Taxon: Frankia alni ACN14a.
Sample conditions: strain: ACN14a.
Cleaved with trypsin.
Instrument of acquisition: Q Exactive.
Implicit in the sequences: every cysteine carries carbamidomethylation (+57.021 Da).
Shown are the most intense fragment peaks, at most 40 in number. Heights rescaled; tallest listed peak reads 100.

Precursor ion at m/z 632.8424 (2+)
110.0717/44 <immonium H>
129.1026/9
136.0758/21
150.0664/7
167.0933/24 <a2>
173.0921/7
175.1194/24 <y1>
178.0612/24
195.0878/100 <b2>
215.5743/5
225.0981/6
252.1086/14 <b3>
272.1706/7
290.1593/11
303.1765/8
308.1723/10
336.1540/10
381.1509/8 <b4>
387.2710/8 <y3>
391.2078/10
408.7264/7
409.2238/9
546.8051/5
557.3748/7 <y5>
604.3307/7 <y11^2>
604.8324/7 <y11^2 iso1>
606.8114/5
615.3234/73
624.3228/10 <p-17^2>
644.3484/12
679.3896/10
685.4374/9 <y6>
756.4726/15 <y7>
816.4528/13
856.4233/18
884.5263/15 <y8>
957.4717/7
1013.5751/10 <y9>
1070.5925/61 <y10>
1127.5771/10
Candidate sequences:
1. GHGEQAQAVLVR | 99%
Mods: none
Molecular formula: C53H89N19O17
Error: +1.5 ppm
Intensity explained: 54%
Further peaks fit a co-eluting peptide: HGLTPDGQVGQR (2+), giving y2 303.1765, b3 308.1723, y6 644.3484, y8 856.4233, y9 957.4717, y11 1127.5771